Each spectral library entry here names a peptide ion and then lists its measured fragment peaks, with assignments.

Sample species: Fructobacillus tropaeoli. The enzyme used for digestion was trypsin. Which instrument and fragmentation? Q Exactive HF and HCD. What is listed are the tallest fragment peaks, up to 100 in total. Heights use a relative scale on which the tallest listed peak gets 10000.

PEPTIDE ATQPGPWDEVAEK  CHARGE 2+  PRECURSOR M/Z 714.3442
55.055		142
55.776		146
57.122		144
70.066		2158 "immonium P"
72.077		246
72.081		3052 "immonium V"
74.061		295 "immonium T"
84.045		2330 "immonium E-H2O"
84.081		478 "immonium K-NH3"
86.097		898
89.528		151
100.076		343
101.071		10000 "immonium Q"
102.055		145 "immonium E"
119.082		154
123.244		136
127.087		474
129.066		336
129.103		761 "y1-H2O"
130.086		830 "y1-NH3"
143.118		779
145.097		716 "a2"
147.113		1696 "y1"
151.281		160
155.081		5195 "b2-H2O"
171.097		222
171.113		2952
172.107		795
173.092		803 "b2"
181.095		153
185.165		668
186.582		160
194.272		174
208.107		183
209.091		183
212.103		802
212.265		1033
212.290		1642
213.160		211
218.150		465
225.161		736
230.114		265
240.097		644
255.144		250
258.143		222 "y2-H2O"
270.181		2175
276.156		324 "y2"
283.140		2305 "b3-H2O"
289.185		305
301.151		228 "b3"
303.721		512
313.166		203
341.217		244
347.193		821 "y3"
355.269		156
385.061		144
410.218		195
436.254		388
446.261		326 "y4"
456.185		231 "int. GPWD"
465.363		139
487.236		198 "y8(2+)"
507.230		215 "y9-NH3(2+)"
521.246		183
553.238		496 "int. PGPWD"
564.270		264 "y10(2+)"
575.302		473 "y5"
579.816		214
592.342		259
610.282		173
663.385		186
690.333		388 "y6"
706.942		172
808.184		151
1345.510		191
Estimated probability: 99%

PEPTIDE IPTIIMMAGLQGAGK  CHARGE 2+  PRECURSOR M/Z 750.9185
51.872		186
52.698		210
55.055		288
56.050		418
70.066		8306 "immonium P"
72.081		3237
74.061		790 "immonium T"
75.648		214
79.361		231
84.045		625 "immonium Q-NH3"
84.081		788 "immonium K-NH3"
86.097		10000 "immonium L/I"
86.102		197
87.056		330
98.060		207
100.389		177
101.071		674 "immonium Q"
102.055		414
104.053		467 "immonium M"
110.072		301
120.081		850
126.055		387
128.954		188
129.065		208 "int. AG"
129.103		1179 "y1-H2O"
130.086		423 "y1-NH3"
136.075		561
147.113		878 "y1"
157.133		221
167.507		193
169.133		345
171.113		969 "int. GL"
173.092		480
173.129		273
175.119		205
181.097		2175 "int. PT-H2O"
183.149		2117 "a2"
186.087		364 "int. QG"
186.123		421 "y2-H2O"
187.144		903 "int. TI-CO"
197.128		695 "int. TI-H2O"
199.107		3330 "int. PT"
199.180		497 "int. II-CO"
201.087		371
201.123		291
204.134		1287 "y2"
211.144		2233 "b2"
215.138		901 "int. TI"
227.174		352 "int. II"
229.118		210
245.133		280 "int. IM"
263.283		198
268.165		895
275.171		462 "y3"
283.142		213
284.162		469
284.196		341 "a3"
294.144		199
294.181		4475 "b3-H2O"
299.170		327 "int. GLQ"
302.135		243
303.715		810
303.758		451
310.214		237 "int. TII-H2O"
312.191		6885 "b3"
312.221		139
312.233		245
320.314		190
325.982		234
328.221		396 "int. TII"
332.192		2192 "y4"
353.254		421
376.173		406 "int. IMM"
379.270		255
381.247		523
396.224		261
397.281		2430 "a4"
407.263		1702 "b4-H2O"
413.893		212
425.214		292
425.275		3975 "b4"
442.241		265
443.224		970 "y5-NH3"
460.251		876 "y5"
471.683		239
510.364		473 "a5"
538.362		340 "b5"
556.317		395 "int. PTIIM"
573.331		422 "y6"
630.355		1696 "y7"
701.393		1001 "y8"
702.383		417
713.034		456
718.375		240
832.429		609 "y9"
963.456		246
1229.257		237
Estimated probability: 99%

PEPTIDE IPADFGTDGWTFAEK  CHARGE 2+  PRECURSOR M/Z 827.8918
51.243		193
56.694		171
59.864		171
69.071		342
70.066		10000 "immonium P"
72.081		692
74.061		283 "immonium T"
79.099		171
81.581		181
84.045		206 "immonium E-H2O"
84.081		927 "immonium K-NH3"
86.097		5015 "immonium L/I"
98.060		454
102.055		182 "immonium E"
107.012		185
120.081		2585 "immonium F"
126.055		213
129.102		1086 "y1-H2O"
130.065		590
130.086		873 "y1-NH3"
136.076		516
141.102		2649 "int. PA-CO"
147.113		1962 "y1"
159.077		204 "int. GT"
159.091		297 "immonium W"
169.097		2798 "int. PA"
183.149		2048 "a2"
185.165		180
187.107		152
191.119		172
201.086		158 "int. AE"
211.144		2101 "b2"
212.140		314
213.434		669
213.460		1334
218.022		162
221.129		280 "int. TF-CO"
235.107		372
240.134		406
249.123		321 "int. TF"
253.569		173
258.142		862 "y2-H2O"
276.155		755 "y2"
282.180		717 "b3"
284.089		341
284.124		4944 "int. PAD"
303.721		295
303.759		328
320.121		216 "int. DFG"
320.161		176 "int. TFA"
347.191		1243 "y3"
397.208		1048 "b4"
403.198		1521
404.195		197
431.193		1187 "int. PADF"
488.210		278 "int. PADFG"
494.256		1018 "y4"
516.283		548
571.254		190
595.307		843 "y5"
596.319		199
838.408		230 "y7"
1421.443		195
Estimated probability: 99%

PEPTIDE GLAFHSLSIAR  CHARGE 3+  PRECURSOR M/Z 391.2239
57.070		251
60.045		119 "immonium S"
69.071		113
70.066		492
71.086		472
72.081		441
74.061		144
84.045		192
84.081		367
86.097		9453 "immonium L/I"
102.055		193
110.072		5376 "immonium H"
112.087		123 "immonium R-NH3"
114.066		129
116.071		104
120.081		1750 "immonium F"
129.102		429
130.086		151
136.076		251
138.066		231
143.118		10000 "a2"
147.113		264
149.010		109
149.023		2111
157.134		160
158.093		216 "y1-NH3"
166.062		243
167.034		383
171.113		1453 "b2"
173.093		282
173.129		248 "int. SL-CO"
175.119		1049 "y1"
187.144		104
191.118		1027 "int. AF-CO"
197.104		126 "int. HS-CO"
201.087		124
201.123		190 "int. SL"
207.087		103 "int. HS-H2O"
211.179		113
212.750		175
212.776		472
219.112		112 "int. AF"
225.098		583 "int. HS"
229.129		316 "y2-NH3"
242.151		211 "b3"
244.165		138
246.156		352 "y2"
257.139		244 "int. FH-CO"
268.107		224
285.134		762 "int. FH"
288.155		113 "int. SLS"
303.733		175
312.182		143
322.187		113
338.160		623
356.171		771 "int. AFH"
359.239		313 "y3"
383.223		667 "y7-H2O(2+)"
425.195		163
443.203		192 "int. AFHS"
446.271		1057 "y4"
469.260		205
501.281		128 "y9(2+)"
559.356		996 "y5"
582.340		251
628.377		158 "y6-H2O"
646.387		2546 "y6"
656.372		219
783.440		284 "y7"
Estimated probability: 99%

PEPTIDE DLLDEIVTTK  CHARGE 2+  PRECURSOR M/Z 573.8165
56.050		101
70.066		418
72.081		1064 "immonium V"
74.061		146 "immonium T"
84.045		233 "immonium E-H2O"
84.081		317 "immonium K-NH3"
86.097		6436 "immonium L/I"
88.040		363 "a1"
89.060		134
102.056		215 "immonium E"
120.081		688
129.102		542 "y1-H2O"
130.086		228 "y1-NH3"
136.076		141
138.092		113
141.102		232
147.113		693 "y1"
156.102		195
157.134		175
175.119		144
183.113		723
184.097		176
184.114		106
185.164		116 "int. IV-CO"
187.108		157
199.180		201
201.123		10000 "a2"
212.067		207
212.092		1467
213.159		176 "int. IV"
215.139		132 "int. EI-CO"
229.118		4033 "b2"
230.147		153 "y2-H2O"
243.133		213 "int. EI"
244.091		115
245.077		331 "int. DE"
248.161		648 "y2"
264.106		100
277.117		161
296.196		182
303.728		372
330.165		121
342.202		260 "b3"
347.191		185
349.208		1671 "y3"
358.161		1179 "int. LDE"
369.224		107
425.241		137
430.266		110 "y4-H2O"
443.252		165 "int. EIVT"
448.277		739 "y4"
449.275		140
457.230		287 "b4"
471.246		294 "int. LLDE"
483.268		143
540.268		123
561.361		348 "y5"
672.392		135 "y6-H2O"
690.399		498 "y6"
805.427		599 "y7"
918.520		119 "y8"
Estimated probability: 99%